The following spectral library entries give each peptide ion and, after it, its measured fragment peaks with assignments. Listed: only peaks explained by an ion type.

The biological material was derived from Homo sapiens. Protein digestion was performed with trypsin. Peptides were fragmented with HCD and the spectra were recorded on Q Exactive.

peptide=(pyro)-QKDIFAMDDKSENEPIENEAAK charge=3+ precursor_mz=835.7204
1. [1330.610,21] <y12+>
2. [1243.578,8] <y11+>
3. [1114.536,16] <y10+>
4. [1019.454,38] <y18++>
5. [1000.492,14] <y9+>
6. [945.920,31] <y17++>
7. [937.413,6] <y17-NH3++>
8. [910.402,18] <y16++>
9. [871.449,100] <y8+>
10. [844.881,11] <y15++>
11. [787.366,11] <y14++>
12. [774.396,10] <y7+>
13. [729.855,8] <y13++>
14. [686.351,8] <b6+>
15. [661.313,21] <y6+>
16. [658.354,7] <a6+>
17. [615.312,16] <b5+>
18. [587.317,22] <a5+>
19. [583.272,7] <int PIENE>
20. [532.272,16] <y5+>
21. [468.244,32] <b4+>
22. [440.249,37] <a4+>
23. [436.228,17] <y8++>
24. [355.160,56] <b3+>
25. [337.150,14] <b3-H2O+>
26. [289.186,12] <y3+>
27. [244.092,7] <int EN>
28. [240.134,32] <b2+>
29. [222.123,8] <b2-H2O+>
30. [218.150,12] <y2+>
31. [201.123,11] <y2-NH3+>
32. [147.112,13] <y1+>
33. [130.086,8] <y1-NH3+>
34. [129.102,38] <y1-H2O+>
Confidence in the match: 99%

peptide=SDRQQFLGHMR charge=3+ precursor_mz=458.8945
1. [762.349,27] <b6+>
2. [760.389,10] <y6+>
3. [745.325,7] <b6-NH3+>
4. [734.356,19] <a6+>
5. [615.282,40] <b5+>
6. [613.322,41] <y5+>
7. [500.238,100] <y4+>
8. [487.224,11] <b4+>
9. [483.212,8] <y4-NH3+>
10. [443.217,12] <y3+>
11. [359.168,26] <b3+>
12. [308.145,8] <b5++>
13. [306.159,13] <y2+>
14. [289.132,8] <y2-NH3+>
15. [250.623,9] <y4++>
16. [222.112,10] <y3++>
17. [195.087,12] <int GH>
18. [175.119,29] <y1+>
19. [120.081,56] <imm(F)>
20. [110.071,21] <imm(H)>
Confidence in the match: 99%

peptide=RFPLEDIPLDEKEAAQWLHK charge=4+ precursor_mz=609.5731
1. [1354.668,3] <y11+>
2. [1239.639,3] <y10+>
3. [1110.602,4] <y9+>
4. [982.504,9] <y8+>
5. [871.464,16] <b7+>
6. [853.464,6] <y7+>
7. [782.907,37] <y13++>
8. [782.429,4] <y6+>
9. [773.902,4] <y13-H2O++>
10. [758.380,100] <b6+>
11. [734.381,8] <y12++>
12. [711.391,2] <y5+>
13. [677.838,9] <y11++>
14. [643.354,8] <b5+>
15. [620.325,3] <y10++>
16. [583.333,3] <y4+>
17. [522.274,15] <y13+++>
18. [514.312,14] <b4+>
19. [486.318,2] <a4+>
20. [455.213,7] <int PLED>
21. [397.254,4] <y3+>
22. [326.171,7] <int DIP>
23. [304.176,8] <b2+>
24. [284.171,10] <y2+>
25. [266.160,4] <y2-H2O+>
26. [245.076,4] <int ED>
27. [227.066,3] <int ED-H2O>
28. [211.144,4] <int PL>
29. [183.149,10] <int PL-CO>
30. [147.112,4] <y1+>
31. [129.102,9] <y1-H2O+>
32. [120.081,4] <imm(F)>
33. [110.071,8] <imm(H)>
34. [102.055,6] <imm(E)>
Confidence in the match: 99%